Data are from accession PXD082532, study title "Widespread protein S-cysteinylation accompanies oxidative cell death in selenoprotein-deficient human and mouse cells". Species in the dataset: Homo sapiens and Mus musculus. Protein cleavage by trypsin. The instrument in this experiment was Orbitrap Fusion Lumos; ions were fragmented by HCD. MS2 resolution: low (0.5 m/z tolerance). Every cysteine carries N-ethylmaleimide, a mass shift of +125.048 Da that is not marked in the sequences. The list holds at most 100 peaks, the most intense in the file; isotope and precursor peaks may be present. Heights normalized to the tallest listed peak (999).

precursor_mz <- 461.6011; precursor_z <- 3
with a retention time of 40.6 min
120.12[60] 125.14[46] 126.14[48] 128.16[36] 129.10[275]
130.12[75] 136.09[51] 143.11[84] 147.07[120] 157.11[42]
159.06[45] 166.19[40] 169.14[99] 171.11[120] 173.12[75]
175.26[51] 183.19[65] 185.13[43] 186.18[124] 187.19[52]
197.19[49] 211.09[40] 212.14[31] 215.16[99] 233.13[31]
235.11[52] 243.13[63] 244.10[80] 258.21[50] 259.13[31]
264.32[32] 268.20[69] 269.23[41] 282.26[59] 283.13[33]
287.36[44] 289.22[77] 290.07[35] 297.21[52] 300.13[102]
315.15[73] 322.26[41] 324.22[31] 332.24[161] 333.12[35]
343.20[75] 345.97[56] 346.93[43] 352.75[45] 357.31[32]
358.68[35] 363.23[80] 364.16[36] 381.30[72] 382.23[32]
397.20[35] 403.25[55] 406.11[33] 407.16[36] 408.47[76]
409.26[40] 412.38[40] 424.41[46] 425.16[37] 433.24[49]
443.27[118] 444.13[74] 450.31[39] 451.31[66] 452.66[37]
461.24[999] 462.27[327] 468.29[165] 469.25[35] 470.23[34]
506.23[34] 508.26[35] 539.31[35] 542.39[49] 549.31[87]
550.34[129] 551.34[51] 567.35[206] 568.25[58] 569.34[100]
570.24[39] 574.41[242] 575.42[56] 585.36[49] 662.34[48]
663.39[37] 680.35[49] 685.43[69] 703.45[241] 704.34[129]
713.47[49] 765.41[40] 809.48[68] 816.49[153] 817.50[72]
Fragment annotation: y1-H2O 129.10, a1 143.11, y1 147.07, b1 171.11, y2-NH3 258.21, b2 300.13, y3 332.24, b3 397.20, b4 468.29, b4 isotope 469.25, y10 2+ 542.39, b5-H2O 549.31, b5-NH3 550.34, b5-NH3 isotope 551.34, b5 567.35, b5 isotope 568.25, y5 574.41, y5 isotope 575.42, b6 680.35, y6 703.45, y6 isotope 704.34, b7 809.48, y7 816.49, y7 isotope 817.50
Candidates:
- [Acetyl]-KEPAVLELEGKK (strong)
Molecular formula: C62H107N15O20; Calculated mass: 1381.7817 Da; Intensity explained: 34%; Cleavages seen: 9 of 11; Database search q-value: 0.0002; Species: Homo sapiens; Observed mass: 1381.781 Da